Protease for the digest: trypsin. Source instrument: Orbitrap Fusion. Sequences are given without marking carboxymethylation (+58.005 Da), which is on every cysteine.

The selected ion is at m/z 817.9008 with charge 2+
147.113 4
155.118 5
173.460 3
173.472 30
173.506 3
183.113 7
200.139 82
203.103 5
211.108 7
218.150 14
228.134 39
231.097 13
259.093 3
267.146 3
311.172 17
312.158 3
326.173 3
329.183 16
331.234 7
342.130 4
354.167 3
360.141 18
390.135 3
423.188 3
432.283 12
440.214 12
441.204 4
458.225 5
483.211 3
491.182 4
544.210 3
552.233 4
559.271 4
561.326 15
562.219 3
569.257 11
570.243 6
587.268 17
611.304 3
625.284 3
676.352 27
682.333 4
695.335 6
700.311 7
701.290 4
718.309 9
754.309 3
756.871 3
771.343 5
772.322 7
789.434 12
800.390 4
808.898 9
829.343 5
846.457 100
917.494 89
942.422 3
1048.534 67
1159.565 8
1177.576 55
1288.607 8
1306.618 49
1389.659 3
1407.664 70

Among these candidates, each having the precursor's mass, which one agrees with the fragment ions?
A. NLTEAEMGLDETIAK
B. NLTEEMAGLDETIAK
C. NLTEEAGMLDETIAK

Candidate B. Matches (b and y ions) = 14 for A, 18 for B and 15 for C.

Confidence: very strong, 99%
Peak identities: 147.113 is y1, 200.139 is a2, 203.103 is int. TE-CO, 211.108 is b2-NH3, 218.150 is y2, 228.134 is b2, 231.097 is int. TE, 259.093 is int. EE, 311.172 is b3-H2O, 312.158 is b3-NH3, 329.183 is b3, 331.234 is y3, 342.130 is int. TEE-H2O, 360.141 is int. TEE, 390.135 is int. EEM, 432.283 is y4, 440.214 is b4-H2O, 458.225 is b4, 491.182 is int. TEEM, 559.271 is a5, 561.326 is y5, 569.257 is b5-H2O, 570.243 is b5-NH3, 587.268 is b5, 676.352 is y6, 695.335 is y13-H2O++, 718.309 is b6, 772.322 is b7-NH3, 789.434 is y7, 808.898 is prec-H2O++, 829.343 is b8-NH3, 846.457 is y8, 917.494 is y9, 942.422 is b9-NH3, 1048.534 is y10, 1159.565 is y11-H2O, 1177.576 is y11, 1288.607 is y12-H2O, 1306.618 is y12, 1389.659 is y13-H2O, 1407.664 is y13